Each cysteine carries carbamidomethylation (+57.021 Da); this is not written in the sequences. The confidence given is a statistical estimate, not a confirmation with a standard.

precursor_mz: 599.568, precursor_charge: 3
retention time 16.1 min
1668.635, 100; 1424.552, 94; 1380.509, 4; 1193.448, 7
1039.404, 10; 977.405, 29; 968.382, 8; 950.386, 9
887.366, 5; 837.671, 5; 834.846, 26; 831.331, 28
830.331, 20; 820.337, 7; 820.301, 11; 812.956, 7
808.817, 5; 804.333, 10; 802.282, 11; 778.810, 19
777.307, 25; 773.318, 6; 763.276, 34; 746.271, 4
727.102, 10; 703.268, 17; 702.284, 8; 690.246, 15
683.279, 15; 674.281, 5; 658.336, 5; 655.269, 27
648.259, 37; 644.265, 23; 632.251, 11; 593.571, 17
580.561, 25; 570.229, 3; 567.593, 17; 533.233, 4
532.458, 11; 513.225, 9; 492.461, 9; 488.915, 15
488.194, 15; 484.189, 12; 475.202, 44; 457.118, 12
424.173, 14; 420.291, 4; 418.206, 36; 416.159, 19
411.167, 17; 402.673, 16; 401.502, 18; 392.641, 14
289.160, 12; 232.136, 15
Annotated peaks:
mz,ion
232.136,y2 +GR
289.160,y3 +G
418.206,y4 +E
533.233,y5 +D
648.259,y6 +D
763.276,y7 +D
820.301,y8 +G
484.189,y9++ +F
655.269,y12++ +RGE
1424.552,y13 +D
777.307,y14++ +E
1668.635,y15 +D
580.561,y16+++ +A
644.265,b6
830.331,b8 +GE
977.405,b9 +F
690.246,b13++
746.271,y7-NH3
802.282,y8-H2O
683.279,b7-H2O
593.571,precursor-H2O+++
Match: GADEDRGEFGDDDEGGR
Chance of being right: 0.99
Formula: C69H101N23O34
Calculated monoisotopic mass: 1795.6881 Da
Intensity explained: 56%
Bond coverage: 14 of 16
Cleavage: one end was not made by the enzyme
Order taken from the database: G7-E8, G16-R17

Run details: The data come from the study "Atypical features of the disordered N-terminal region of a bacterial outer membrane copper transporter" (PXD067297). Origin (species): Caulobacter vibrioides NA1000. Sample conditions: strain: NA1000; medium: PYE. Enzyme: trypsin. Tandem mass spectra were obtained on timsTOF Pro.